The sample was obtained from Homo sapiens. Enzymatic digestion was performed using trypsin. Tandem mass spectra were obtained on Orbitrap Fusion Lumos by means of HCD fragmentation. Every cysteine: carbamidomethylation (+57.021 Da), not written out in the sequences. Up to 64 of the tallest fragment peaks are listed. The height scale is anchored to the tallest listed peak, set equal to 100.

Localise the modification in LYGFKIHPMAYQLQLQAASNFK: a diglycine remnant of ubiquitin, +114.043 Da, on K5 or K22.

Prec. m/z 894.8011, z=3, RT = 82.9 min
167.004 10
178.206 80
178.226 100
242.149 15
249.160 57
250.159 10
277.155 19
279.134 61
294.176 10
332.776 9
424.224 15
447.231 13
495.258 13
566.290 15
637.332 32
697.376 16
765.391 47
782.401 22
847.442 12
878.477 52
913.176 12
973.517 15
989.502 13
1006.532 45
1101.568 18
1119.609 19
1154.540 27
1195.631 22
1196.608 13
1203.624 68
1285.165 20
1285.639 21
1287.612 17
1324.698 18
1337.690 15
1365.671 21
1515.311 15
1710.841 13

The observation of y7 at 765.391, y8 at 878.477 and y9 at 1006.532 is consistent with K5 and inconsistent with K22. Modification site K5, peptide LYGFK[+114.0429]IHPMAYQLQLQAASNFK.

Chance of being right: 99%
Ions assigned:
* 242.149 = internal QL
* 249.160 = a2
* 277.155 = b2
* 294.176 = y2
* 495.258 = y4
* 566.290 = y5
* 637.332 = y6
* 765.391 = y7
* 782.401 = b12^2
* 878.477 = y8
* 973.517 = b7
* 989.502 = y9-NH3
* 1006.532 = y9
* 1101.568 = y18^2
* 1119.609 = y10
* 1203.624 = y20^2
* 1285.165 = y21^2